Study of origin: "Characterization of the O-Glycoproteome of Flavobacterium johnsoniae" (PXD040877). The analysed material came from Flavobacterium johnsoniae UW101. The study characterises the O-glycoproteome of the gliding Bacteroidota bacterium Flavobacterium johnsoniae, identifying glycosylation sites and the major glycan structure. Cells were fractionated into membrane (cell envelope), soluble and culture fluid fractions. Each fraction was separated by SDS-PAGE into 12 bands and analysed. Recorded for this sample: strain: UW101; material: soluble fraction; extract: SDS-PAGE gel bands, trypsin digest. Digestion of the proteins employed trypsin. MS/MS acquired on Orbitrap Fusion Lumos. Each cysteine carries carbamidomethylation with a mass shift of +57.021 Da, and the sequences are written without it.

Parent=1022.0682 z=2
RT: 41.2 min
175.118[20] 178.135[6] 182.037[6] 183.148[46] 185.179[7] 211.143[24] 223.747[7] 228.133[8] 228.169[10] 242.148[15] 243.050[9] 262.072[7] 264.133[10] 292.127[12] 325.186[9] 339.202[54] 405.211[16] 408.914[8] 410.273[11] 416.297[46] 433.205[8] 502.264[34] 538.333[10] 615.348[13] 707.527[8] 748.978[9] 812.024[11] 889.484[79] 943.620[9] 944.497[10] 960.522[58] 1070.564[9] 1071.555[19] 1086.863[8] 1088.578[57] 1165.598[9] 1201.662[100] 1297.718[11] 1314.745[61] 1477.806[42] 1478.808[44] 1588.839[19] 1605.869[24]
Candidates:
#1 GGLPIQYIIQAPNFDKLR: high
Mods: none
Elemental formula: C95H151N25O25
Share of listed intensity explained: 84%
Bonds covered: 11 of 17
Observed mass: 2042.122 Da
Residues whose order the peaks leave open: G1-L3, P12-D15, K16-L17
Ions assigned: y1 175.12 | LP-CO internal 183.15 | LP internal 211.14 | b3 228.13 | IQ internal 242.15 | QY-CO internal 264.13 | QY internal 292.13 | b4 325.19 | PIQ internal 339.20 | IQY internal 405.21 | y3 416.30 | PIQY internal 502.26 | PIQYI internal 615.35 | y7 889.48 | y8 960.52 | y9-H2O 1070.56 | y9-NH3 1071.56 | y9 1088.58 | y10 1201.66 | y11-NH3 1297.72 | y11 1314.75 | y12 1477.81 | y12 isotope 1478.81 | y13-NH3 1588.84 | y13 1605.87